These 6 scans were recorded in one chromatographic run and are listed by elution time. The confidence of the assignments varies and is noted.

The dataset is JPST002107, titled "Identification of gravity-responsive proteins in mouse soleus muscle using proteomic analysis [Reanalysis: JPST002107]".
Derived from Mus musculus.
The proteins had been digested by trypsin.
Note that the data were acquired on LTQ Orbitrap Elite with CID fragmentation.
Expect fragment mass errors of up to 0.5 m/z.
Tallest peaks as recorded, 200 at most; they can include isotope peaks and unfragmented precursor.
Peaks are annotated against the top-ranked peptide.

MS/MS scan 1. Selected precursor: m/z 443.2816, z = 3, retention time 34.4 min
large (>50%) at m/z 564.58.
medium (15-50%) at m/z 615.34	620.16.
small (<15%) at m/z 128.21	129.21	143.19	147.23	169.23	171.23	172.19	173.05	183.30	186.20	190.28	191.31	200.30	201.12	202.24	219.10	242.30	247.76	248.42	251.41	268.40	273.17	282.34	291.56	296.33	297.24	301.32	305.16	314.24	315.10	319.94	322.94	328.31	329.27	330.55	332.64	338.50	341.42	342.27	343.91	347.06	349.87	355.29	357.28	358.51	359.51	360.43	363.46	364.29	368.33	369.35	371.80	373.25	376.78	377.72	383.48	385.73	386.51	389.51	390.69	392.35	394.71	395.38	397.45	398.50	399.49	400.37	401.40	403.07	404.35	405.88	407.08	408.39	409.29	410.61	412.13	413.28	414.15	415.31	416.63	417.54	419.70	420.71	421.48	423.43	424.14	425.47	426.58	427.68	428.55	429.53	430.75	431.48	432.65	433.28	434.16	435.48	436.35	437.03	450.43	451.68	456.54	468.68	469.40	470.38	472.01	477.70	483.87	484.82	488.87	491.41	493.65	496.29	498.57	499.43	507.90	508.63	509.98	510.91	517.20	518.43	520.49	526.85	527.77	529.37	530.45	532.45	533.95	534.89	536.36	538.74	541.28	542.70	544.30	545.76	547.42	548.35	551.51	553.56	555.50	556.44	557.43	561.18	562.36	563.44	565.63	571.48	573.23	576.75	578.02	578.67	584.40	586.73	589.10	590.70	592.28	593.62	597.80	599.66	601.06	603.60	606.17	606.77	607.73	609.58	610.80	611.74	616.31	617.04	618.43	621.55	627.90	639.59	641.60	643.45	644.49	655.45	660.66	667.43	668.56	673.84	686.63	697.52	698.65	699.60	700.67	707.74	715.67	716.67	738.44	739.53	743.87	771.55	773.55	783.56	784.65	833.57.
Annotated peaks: 507.90 = y8(2+), 564.58 = y9(2+), 615.34 = y10(2+), 201.12 = b2, 296.33 = b3-H2O
Candidates:
1. VTLLIKDVNK(cam)K (0.60)

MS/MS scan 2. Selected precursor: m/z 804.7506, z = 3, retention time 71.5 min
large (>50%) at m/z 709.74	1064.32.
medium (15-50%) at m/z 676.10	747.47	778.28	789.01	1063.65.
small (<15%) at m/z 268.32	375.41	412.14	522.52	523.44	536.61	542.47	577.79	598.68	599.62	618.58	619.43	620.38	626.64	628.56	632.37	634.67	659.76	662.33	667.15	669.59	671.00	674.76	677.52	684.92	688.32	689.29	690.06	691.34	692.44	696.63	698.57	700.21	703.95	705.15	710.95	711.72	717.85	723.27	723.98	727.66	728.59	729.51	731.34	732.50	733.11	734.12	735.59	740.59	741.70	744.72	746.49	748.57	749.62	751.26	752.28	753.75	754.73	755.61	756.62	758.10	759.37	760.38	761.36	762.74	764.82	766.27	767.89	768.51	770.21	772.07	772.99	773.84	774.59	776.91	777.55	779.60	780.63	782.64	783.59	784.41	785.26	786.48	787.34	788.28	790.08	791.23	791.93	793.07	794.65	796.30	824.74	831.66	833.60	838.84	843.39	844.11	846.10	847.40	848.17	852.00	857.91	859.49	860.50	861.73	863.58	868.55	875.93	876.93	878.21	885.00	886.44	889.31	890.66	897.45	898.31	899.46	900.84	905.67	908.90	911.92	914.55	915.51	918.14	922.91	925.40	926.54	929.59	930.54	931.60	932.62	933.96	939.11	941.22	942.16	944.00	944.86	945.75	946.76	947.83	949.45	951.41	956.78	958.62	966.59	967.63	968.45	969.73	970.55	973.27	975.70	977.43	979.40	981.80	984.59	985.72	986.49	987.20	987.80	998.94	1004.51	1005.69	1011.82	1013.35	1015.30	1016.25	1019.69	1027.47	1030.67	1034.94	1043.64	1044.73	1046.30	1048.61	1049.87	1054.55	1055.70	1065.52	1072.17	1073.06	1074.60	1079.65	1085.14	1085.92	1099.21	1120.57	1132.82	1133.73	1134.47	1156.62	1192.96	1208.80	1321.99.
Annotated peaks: 619.43 = y5, 747.47 = y6, 931.60 = y8, 1044.73 = y9, 915.51 = y16(2+), 1064.32 = y19(2+), 709.74 = y19(3+), 684.92 = b13(2+), 741.70 = b14(2+), 676.10 = b13-H2O(2+), 732.50 = b14-H2O(2+), 620.38 = y5+i, 748.57 = y6+i, 932.62 = y8+i
Candidates:
1. ATLPEADGERQSILAIQN(deam)EVEK (0.90)
Elemental formula: C102H170N28O39 | Precursor error: +5.0 ppm | Bond coverage: 6 of 21 | Source protein: Alpha-actinin-2 (Actn2, Q9JI91) | Taxon: Mus musculus | Order not fixed by the main ion series: A1-L3, P4-A6, D7-I13, A15-I16, N18-K22

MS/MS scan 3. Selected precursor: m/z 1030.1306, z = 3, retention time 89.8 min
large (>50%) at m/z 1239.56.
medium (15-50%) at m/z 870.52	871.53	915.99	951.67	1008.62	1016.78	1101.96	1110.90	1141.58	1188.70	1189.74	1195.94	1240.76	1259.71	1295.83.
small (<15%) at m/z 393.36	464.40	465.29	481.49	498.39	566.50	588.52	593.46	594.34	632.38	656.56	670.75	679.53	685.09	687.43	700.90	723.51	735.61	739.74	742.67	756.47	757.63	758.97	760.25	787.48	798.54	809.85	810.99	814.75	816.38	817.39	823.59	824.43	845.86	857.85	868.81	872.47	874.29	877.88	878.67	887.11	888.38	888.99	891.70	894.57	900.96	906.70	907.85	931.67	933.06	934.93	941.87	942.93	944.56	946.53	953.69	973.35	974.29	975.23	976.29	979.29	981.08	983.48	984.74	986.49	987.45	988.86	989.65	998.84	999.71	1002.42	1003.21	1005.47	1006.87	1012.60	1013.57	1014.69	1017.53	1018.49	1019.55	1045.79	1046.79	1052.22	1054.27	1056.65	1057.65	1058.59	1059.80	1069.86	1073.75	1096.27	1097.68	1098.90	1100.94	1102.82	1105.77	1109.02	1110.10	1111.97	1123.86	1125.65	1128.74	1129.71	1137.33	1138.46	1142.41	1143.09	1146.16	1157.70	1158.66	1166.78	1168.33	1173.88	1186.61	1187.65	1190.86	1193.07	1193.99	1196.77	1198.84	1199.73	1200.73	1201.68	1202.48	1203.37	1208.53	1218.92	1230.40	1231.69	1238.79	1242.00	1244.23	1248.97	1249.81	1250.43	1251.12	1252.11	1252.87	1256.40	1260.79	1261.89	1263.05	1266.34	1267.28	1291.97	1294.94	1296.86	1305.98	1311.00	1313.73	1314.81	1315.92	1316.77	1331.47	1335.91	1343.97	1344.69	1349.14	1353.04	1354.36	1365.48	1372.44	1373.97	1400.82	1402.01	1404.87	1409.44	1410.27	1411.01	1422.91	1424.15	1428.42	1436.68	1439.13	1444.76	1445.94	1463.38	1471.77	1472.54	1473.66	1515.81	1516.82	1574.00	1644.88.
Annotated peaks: none
Candidates: no peptide assigned

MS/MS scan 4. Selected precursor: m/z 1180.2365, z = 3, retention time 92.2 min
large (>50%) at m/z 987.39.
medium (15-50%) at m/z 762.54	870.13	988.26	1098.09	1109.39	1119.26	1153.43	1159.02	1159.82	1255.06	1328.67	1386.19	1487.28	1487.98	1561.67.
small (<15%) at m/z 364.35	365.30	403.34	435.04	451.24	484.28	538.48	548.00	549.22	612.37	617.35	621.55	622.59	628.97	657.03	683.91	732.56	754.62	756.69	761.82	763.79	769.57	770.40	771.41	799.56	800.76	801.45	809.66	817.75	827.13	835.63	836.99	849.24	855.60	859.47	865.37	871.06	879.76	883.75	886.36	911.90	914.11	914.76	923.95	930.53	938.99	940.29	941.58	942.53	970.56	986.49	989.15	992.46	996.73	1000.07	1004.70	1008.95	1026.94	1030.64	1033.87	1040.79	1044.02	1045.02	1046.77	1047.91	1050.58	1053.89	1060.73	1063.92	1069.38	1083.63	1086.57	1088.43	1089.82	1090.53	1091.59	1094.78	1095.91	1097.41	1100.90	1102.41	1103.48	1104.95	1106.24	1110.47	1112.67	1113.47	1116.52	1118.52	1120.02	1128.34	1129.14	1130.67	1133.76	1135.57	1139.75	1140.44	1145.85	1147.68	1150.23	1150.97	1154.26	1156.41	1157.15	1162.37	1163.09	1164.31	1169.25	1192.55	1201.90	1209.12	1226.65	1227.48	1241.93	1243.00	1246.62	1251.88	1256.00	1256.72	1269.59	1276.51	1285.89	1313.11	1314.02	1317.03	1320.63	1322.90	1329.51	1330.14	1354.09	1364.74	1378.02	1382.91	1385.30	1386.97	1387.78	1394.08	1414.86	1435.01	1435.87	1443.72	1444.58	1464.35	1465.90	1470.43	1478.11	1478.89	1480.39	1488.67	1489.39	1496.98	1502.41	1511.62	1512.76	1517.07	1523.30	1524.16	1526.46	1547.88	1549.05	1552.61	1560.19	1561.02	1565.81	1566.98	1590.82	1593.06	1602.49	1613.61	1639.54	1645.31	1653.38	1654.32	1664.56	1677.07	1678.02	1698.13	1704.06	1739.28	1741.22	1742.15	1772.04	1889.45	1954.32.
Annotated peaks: 617.35 = y6, 762.54 = y15(2+), 987.39 = y19(2+), 1044.02 = y20(2+), 1109.39 = y21(2+), 1226.65 = y23(2+), 1255.06 = y24(2+), 1328.67 = y25(2+), 1386.19 = y26(2+), 1443.72 = y27(2+), 1487.28 = y28(2+), 1561.02 = y29(2+), 1119.26 = y31(3+), 1565.81 = b14, 1566.98 = b14+i
Candidates:
1. ALSM(ox)FSDDFGSFMLPHSEPLAFPARPGGQGN(deam)IK (0.30)
2. ALSM(ox)FSDDFGSFMLPHSEPLAFPARPGGQ(deam)GNIK (0.15)

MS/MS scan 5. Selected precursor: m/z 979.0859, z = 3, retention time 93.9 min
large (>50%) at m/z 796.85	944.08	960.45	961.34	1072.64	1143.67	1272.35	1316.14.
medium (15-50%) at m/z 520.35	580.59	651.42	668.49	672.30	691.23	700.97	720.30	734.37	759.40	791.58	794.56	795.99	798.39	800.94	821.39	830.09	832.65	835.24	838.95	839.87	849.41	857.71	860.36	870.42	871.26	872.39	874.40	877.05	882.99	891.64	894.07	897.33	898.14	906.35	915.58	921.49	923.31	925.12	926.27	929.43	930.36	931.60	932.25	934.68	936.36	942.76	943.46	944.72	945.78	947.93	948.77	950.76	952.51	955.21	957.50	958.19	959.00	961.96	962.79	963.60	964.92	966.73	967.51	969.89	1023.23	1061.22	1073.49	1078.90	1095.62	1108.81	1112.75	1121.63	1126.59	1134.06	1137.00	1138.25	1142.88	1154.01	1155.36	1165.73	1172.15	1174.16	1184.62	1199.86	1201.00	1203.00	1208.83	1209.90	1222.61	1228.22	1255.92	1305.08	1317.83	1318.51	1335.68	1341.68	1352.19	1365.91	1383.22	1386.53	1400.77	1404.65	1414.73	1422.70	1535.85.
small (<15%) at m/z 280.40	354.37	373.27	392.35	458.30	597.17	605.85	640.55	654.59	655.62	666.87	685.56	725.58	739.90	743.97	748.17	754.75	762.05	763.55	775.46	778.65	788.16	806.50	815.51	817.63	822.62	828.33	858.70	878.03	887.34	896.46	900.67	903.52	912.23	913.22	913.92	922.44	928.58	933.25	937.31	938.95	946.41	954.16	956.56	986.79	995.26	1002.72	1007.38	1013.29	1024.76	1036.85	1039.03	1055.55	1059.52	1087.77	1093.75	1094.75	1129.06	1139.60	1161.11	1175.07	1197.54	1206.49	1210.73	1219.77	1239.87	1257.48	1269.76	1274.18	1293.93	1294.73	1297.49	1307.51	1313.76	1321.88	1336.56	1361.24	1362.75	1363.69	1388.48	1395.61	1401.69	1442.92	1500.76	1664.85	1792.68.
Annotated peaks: none
Candidates: no peptide assigned

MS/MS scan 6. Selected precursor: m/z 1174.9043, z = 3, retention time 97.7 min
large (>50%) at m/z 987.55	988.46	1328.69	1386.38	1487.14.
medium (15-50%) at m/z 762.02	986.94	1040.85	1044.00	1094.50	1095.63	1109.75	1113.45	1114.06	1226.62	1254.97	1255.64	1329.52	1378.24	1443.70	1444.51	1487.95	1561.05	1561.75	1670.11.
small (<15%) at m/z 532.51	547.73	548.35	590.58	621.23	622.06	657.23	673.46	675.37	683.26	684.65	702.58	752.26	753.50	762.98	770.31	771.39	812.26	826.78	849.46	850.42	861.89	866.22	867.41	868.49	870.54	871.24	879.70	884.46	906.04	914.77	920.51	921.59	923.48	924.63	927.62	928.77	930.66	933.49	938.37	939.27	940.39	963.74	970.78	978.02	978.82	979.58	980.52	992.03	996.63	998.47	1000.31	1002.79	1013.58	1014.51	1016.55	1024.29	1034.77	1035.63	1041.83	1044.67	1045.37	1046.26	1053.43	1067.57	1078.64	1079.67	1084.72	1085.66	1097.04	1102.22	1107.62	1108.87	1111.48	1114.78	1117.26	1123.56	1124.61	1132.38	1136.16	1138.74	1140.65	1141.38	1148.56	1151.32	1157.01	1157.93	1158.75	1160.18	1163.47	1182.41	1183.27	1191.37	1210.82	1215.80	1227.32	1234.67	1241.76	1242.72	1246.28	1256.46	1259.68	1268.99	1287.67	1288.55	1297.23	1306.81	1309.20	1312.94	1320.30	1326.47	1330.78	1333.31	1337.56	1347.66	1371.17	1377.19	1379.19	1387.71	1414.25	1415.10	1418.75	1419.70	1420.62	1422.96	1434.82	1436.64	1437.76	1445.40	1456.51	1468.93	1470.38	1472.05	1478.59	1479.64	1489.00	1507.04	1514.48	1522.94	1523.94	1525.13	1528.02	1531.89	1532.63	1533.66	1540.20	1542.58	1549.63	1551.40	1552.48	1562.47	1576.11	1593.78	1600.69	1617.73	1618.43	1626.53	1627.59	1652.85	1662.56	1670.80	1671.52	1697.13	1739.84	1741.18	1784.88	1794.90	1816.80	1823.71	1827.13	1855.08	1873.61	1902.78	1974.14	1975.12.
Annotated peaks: 998.47 = y10, 1652.85 = y16, 1739.84 = y17, 870.54 = y17(2+), 987.55 = y19(2+), 1044.00 = y20(2+), 1109.75 = y21(2+), 1226.62 = y23(2+), 1254.97 = y24(2+), 1328.69 = y25(2+), 1386.38 = y26(2+), 1443.70 = y27(2+), 1487.14 = y28(2+), 1561.05 = y29(2+), 1670.11 = y31(2+), 752.26 = b7, 867.41 = b8, 1014.51 = b9, 1436.64 = b13, 1549.63 = b14, 1478.59 = y28-H2O(2+) or y28-NH3(2+), 1437.76 = b13+i
Candidates:
1. ALSMFSDDFGSFMLPHSEPLAFPARPGGQGN(deam)IK (0.55)
2. ALSMFSDDFGSFMLPHSEPLAFPARPGGQ(deam)GNIK (0.20)